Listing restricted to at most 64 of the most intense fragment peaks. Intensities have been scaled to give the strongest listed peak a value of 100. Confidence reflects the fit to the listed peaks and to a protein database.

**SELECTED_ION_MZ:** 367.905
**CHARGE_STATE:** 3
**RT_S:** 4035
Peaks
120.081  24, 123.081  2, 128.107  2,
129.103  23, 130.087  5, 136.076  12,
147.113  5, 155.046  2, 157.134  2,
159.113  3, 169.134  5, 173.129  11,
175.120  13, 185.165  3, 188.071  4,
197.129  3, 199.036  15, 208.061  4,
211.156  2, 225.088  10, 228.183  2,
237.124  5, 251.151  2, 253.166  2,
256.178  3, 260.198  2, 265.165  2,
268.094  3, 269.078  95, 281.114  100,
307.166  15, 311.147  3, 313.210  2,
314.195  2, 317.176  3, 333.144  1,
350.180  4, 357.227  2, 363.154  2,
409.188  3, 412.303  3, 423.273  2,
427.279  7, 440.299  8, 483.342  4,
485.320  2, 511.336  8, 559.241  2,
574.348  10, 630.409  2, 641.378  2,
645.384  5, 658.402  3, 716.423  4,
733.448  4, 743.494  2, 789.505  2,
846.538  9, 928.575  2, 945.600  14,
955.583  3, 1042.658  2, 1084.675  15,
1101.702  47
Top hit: RVLAAFLRR
Estimated probability: 0.99
Alternative assignments: none in contention
Modifications: none
Formula: C50H88N18O10
Matched intensity: 32%
Bonds covered: 7 of 8
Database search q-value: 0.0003
Protein: Bcl-2-like protein 12 (BCL2L12, Q9HB09)
Residues: 15-23
Organism: Homo sapiens
Observed mass: 1100.693 Da
Order taken from the database: L7-R8
Marked peaks:
- 120.081: b2-NH3++
- 175.120: y1
- 228.183: a2
- 256.178: b2
- 313.210: y2-H2O
- 314.195: y2-NH3
- 412.303: a4
- 423.273: b4-NH3
- 427.279: y3-NH3
- 440.299: b4
- 483.342: a5
- 511.336: b5
- 574.348: y4-NH3
- 630.409: a6
- 641.378: b6-NH3
- 645.384: y5-NH3
- 658.402: b6
- 716.423: y6-NH3
- 733.448: y6
- 846.538: y7
- 928.575: y8-NH3
- 945.600: y8
- 1101.702: precursor

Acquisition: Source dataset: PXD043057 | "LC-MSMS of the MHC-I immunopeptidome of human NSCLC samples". Organism of origin: Homo sapiens. Sample conditions: material: lung tumor tissue; clinical group: non-small cell lung carcinoma; extract: MHC class I immunoprecipitation (W6/32), eluted peptides. The analysis was done without digesting the sample with a protease. These spectra were measured on orbitrap.